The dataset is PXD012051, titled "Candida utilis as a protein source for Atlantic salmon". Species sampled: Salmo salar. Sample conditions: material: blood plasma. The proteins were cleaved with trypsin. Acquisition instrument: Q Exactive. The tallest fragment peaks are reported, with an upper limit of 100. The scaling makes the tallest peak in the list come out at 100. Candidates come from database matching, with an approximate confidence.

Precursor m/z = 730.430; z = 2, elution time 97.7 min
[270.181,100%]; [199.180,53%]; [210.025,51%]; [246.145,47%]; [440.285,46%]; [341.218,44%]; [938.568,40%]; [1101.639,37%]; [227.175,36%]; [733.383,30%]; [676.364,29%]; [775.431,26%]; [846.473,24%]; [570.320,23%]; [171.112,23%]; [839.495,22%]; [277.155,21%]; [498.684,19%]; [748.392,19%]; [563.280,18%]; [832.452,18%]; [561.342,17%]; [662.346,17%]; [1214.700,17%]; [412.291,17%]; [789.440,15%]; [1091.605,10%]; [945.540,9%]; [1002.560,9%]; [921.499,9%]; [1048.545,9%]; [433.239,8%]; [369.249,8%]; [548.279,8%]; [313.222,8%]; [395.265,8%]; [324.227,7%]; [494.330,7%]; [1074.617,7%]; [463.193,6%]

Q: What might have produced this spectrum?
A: VGLVAVDKGVYILN
Posterior probability: 99%
Other contenders: -

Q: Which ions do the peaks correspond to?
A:
246.145 y(2)
270.181 b(3)
341.218 y(3)-H2O
369.249 b(4)
412.291 a(5)
440.285 b(5)
789.440 y(7)-NH3
839.495 b(9)
921.499 y(8)
938.568 b(10)
1002.560 y(9)-H2O
1091.605 y(10)
1101.639 b(11)
1214.700 b(12)

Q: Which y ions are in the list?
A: y2, y8 and y10.

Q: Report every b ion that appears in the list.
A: b3, b4, b5, b9, b10, b11 and b12.

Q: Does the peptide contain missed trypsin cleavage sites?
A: Missed after K8; count 1.

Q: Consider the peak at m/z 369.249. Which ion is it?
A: The annotation at m/z 369.249 is b(4), which stands for the first 4 residues (VGLV), charge 1+.